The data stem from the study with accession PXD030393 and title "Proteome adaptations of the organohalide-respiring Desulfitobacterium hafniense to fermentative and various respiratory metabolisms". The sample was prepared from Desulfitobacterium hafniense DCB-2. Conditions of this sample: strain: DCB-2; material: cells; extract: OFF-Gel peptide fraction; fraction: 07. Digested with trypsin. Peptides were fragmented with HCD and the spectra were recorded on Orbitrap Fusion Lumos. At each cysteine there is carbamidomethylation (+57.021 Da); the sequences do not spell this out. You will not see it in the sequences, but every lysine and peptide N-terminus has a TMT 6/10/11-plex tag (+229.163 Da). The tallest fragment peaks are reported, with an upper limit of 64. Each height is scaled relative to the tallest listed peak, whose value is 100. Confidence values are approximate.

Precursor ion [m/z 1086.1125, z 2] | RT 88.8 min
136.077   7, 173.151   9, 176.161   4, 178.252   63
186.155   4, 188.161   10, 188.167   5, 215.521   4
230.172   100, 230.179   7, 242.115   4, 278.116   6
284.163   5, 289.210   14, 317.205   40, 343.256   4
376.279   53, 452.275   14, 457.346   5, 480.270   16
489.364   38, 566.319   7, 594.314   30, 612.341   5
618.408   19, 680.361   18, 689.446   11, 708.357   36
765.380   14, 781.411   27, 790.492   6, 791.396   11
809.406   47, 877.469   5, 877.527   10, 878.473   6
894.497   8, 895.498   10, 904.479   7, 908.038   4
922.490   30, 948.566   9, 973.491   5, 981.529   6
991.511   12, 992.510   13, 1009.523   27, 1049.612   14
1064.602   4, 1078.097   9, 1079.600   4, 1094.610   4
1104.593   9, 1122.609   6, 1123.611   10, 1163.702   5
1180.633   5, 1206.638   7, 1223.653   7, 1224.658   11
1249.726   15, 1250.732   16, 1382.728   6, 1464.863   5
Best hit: SYNNTISLTASTAEIK
Confidence: 99%
Other candidates: none in contention
Molecular formula: C89[13C]8H161N21[15N]2O32
Intensity explained: 75%
Neutral mass: 2170.210 Da
Residues the ladder does not order: none
What each peak is: intact tag at 230.172; y1 at 376.279; b5 at 809.406; b1 at 317.205; y2 at 489.364; b4 at 708.357; b6 at 922.490; b3 at 594.314; b7 at 1009.523; a5 at 781.411; y3 at 618.408; a4 at 680.361; b2 at 480.270; y10+i at 1250.732; y10 at 1249.726; a2 at 452.275; y8 at 1049.612; a1 at 289.210; b7-H2O+i at 992.510; b7-H2O at 991.511; y4 at 689.446; b5-H2O at 791.396; y6 at 877.527; y7 at 948.566; b8-H2O at 1104.593; a6 at 894.497; b6-H2O at 904.479; b9 at 1223.653; b9-NH3 at 1206.638; a3 at 566.319; imm(Y) at 136.077; y5 at 790.492; b8 at 1122.609; int YN at 278.116; a7 at 981.529; a8 at 1094.610